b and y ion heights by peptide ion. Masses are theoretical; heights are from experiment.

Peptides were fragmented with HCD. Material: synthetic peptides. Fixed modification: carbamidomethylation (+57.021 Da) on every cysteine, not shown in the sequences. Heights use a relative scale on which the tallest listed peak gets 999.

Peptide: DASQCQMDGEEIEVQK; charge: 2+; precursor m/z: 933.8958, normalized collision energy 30
147.113  230 y1
187.071  659 b2
274.103  220 b3
275.171  589 y2
374.240  649 y3
402.162  200 b4
503.282  839 y4
562.193  350 b5
616.366  410 y5
690.251  170 b6
733.319  40 y12 2+
745.409  330 y6
821.292  140 b7
874.452  150 y7
931.473  819 y8
936.319  70 b8
1046.500  999 y9
1122.383  40 b10
1177.541  899 y10
1305.599  360 y11
1465.630  450 y12

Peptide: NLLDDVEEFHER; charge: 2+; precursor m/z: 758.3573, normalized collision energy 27
175.119  100 y1
228.134  919 b2
304.162  140 y2
341.218  490 b3
441.220  200 y3
456.245  90 b4
473.225  20 y7 2+
530.738  70 y8 2+
571.272  120 b5
588.289  230 y4
644.794  669 y10 2+
670.341  60 b6
701.336  160 y11 2+
717.331  250 y5
799.383  20 b7
846.374  529 y6
928.426  30 b8
945.442  270 y7
1060.469  350 y8
1175.496  999 y9
1212.553  30 b10
1288.580  769 y10
1341.596  20 b11

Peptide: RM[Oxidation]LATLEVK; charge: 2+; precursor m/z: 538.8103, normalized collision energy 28
147.113  434 y1
246.181  662 y2
295.160  11 b5 2+
351.702  33 b6 2+
375.224  43 y3
416.223  54 b7 2+
465.758  33 b8 2+
589.313  109 b5
660.393  11 y6
702.397  217 b6
831.439  999 b7
920.512  22 y8
930.508  282 b8

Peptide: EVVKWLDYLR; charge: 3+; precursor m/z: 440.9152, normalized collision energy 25
175.119  80 y1
226.137  60 y3 2+
229.118  60 b2
283.650  40 y4 2+
288.203  230 y2
321.684  30 b5 2+
340.192  20 y5 2+
433.232  20 y6 2+
451.266  509 y3
497.279  529 y7 2+
546.814  350 y8 2+
566.293  999 y4
596.348  50 y9 2+
642.361  50 b5
679.377  150 y5
865.457  240 y6

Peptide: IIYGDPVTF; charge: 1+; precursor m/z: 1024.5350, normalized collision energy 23
227.175  70 b2
267.134  60 y2
390.239  20 b3
447.260  10 b4
463.255  999 y4
562.287  320 b5
578.282  80 y5
635.304  120 y6
659.340  50 b6
758.408  599 b7
798.367  400 y7
859.456  450 b8
911.451  20 y8

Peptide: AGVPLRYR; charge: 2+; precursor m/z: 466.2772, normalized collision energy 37
129.066  91 b2
175.119  282 y1
228.134  71 b3
304.187  10 y4 2+
325.187  10 b4
338.182  131 y2
352.714  999 y5 2+
402.248  91 y6 2+
430.759  121 y7 2+
494.283  20 y3
594.372  91 b6
607.367  40 y4
704.420  394 y5
757.436  20 b7
860.510  10 y7

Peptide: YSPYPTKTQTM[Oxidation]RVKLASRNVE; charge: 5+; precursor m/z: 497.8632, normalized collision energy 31
148.060  112 y1
251.103  168 b2
348.155  22 b3
550.298  34 y14 3+
592.996  56 y15 3+
604.305  45 y5
626.679  90 y16 3+
659.030  999 y17 3+
675.342  56 y6
710.390  22 y12 2+
713.384  180 y18 3+
774.420  22 y13 2+
788.426  45 y7
824.944  67 y14 2+
888.991  45 y15 2+
939.515  34 y16 2+

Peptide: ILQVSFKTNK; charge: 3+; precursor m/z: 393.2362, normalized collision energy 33
147.113  290 y1
227.175  130 b2
261.156  260 y2
319.187  70 y5 2+
355.234  40 b3
362.203  639 y3
362.703  210 y6 2+
412.237  80 y7 2+
476.267  40 y8 2+
490.298  460 y4
532.809  80 y9 2+
637.367  320 y5
724.399  999 y6
823.467  789 y7
951.526  40 y8

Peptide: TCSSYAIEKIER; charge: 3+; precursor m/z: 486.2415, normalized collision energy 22
175.119  20 y1
262.086  160 b2
417.246  20 y3
429.756  20 y7 2+
511.287  40 y8 2+
545.341  20 y4
554.803  90 y9 2+
598.320  999 y10 2+
674.383  30 y5
678.335  150 y11 2+
787.467  20 y6

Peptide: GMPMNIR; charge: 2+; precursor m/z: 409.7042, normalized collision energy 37
175.119  639 y1
288.203  160 y2
315.673  200 y5 2+
402.246  460 y3
533.286  999 y4
630.339  829 y5